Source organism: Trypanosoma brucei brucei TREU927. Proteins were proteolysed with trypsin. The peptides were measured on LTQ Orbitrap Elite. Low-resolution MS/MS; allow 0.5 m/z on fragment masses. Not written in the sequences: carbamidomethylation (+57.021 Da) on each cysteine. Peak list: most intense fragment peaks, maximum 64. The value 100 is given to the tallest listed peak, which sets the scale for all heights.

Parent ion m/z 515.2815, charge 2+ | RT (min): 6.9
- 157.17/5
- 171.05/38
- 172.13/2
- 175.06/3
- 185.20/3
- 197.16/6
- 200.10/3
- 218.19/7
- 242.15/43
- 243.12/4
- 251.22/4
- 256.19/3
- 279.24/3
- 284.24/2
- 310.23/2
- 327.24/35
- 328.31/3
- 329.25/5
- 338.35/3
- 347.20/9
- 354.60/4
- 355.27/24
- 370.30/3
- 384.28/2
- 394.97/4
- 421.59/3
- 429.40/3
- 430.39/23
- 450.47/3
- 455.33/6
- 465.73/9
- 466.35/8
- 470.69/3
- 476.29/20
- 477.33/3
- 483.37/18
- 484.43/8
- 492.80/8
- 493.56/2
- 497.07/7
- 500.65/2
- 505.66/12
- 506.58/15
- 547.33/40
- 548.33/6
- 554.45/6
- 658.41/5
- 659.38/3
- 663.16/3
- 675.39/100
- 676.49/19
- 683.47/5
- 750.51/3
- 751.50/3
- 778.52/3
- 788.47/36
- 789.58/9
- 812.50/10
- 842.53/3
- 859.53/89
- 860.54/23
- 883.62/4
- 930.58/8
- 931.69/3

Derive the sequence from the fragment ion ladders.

For the precursor at m/z 515.2815 in charge state 2+, the neutral mass is 1028.548 Da.

Here is the y series, read from the C-terminus and starting from water plus a proton (19.018):
y2 218.19: +199.17 = a gap consistent with A + K/Q
y3 347.20: +129.01 = E
y4 476.29: +129.09 = E
y5 547.33: +71.04 = A
y6 675.39: +128.06 = K/Q
y7 788.47: +113.08 = L/I
y8 859.53: +71.06 = A
y9 930.58: +71.05 = A
Taking the last y ion from MH+ leaves 98.98 = V

b series, N-terminal residue first, counted from a proton (1.007):
b2 171.05: +170.04 = a gap consistent with A + V, or G + L/I
b3 242.15: +71.10 = A
b4 355.27: +113.12 = L/I
b5 483.37: +128.10 = K/Q
b6 554.45: +71.08 = A
b7 683.47: +129.02 = E
b8 812.50: +129.03 = E
b9 883.62: +71.12 = A
Last b ion to whole peptide (MH+, less water): 127.93 = K/Q

Sequence matched: VAAIQAEEAK (theoretical mass 1028.550 Da). Note that the steps do not separate L from I or K from Q.

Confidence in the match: very strong
Ion assignments: 171.05 = b2; 218.19 = y2; 242.15 = b3; 327.24 = a4; 347.20 = y3; 355.27 = b4; 430.39 = y8 2+; 455.33 = a5; 465.73 = y9 2+; 466.35 = b5-NH3; 476.29 = y4; 477.33 = y4 13C; 483.37 = b5; 484.43 = b5 13C; 506.58 = p-H2O 2+; 547.33 = y5; 548.33 = y5 13C; 554.45 = b6; 658.41 = y6-NH3; 675.39 = y6; 676.49 = y6 13C; 683.47 = b7; 788.47 = y7; 789.58 = y7 13C; 812.50 = b8; 842.53 = y8-NH3; 859.53 = y8; 860.54 = y8 13C; 883.62 = b9; 930.58 = y9; 931.69 = y9 13C